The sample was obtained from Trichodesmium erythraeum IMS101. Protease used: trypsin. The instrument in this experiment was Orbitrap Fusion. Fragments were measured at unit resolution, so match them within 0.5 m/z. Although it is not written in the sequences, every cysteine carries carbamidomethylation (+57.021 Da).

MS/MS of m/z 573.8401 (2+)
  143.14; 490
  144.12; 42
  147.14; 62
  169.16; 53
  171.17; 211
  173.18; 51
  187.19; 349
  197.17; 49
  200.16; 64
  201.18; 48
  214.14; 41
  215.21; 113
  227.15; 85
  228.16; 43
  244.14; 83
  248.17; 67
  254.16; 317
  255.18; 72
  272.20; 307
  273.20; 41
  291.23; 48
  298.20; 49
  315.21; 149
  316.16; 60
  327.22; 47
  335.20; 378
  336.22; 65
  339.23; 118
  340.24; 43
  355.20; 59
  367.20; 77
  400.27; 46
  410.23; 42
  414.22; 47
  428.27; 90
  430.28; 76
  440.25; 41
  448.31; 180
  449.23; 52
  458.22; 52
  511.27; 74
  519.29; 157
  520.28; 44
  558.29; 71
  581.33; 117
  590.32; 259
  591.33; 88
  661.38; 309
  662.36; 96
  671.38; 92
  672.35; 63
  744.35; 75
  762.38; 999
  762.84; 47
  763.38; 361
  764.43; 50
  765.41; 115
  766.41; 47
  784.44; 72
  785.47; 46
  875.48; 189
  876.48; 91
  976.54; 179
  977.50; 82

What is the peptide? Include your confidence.
GITITAAAISTK, probability 99%

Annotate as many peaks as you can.
- 143.14: a2
- 147.14: y1
- 171.17: b2
- 244.14: a3
- 248.17: y2
- 254.16: b3-H2O
- 272.20: b3
- 335.20: y3
- 367.20: b4-H2O
- 430.28: y4-H2O
- 448.31: y4
- 449.23: y4 iso1
- 458.22: a5
- 519.29: y5
- 520.28: y5 iso1
- 590.32: y6
- 591.33: y6 iso1
- 661.38: y7
- 662.36: y7 iso1
- 671.38: a8
- 744.35: y8-H2O
- 762.38: y8
- 784.44: a9
- 875.48: y9
- 876.48: y9 iso1
- 976.54: y10
- 977.50: y10 iso1

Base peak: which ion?
The ion at m/z 762.38 is y8, corresponding to the last 8 residues (TAAAISTK), charge 1+.

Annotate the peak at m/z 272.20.
The annotation at m/z 272.20 is b3, which stands for the first 3 residues (GIT), charge 1+.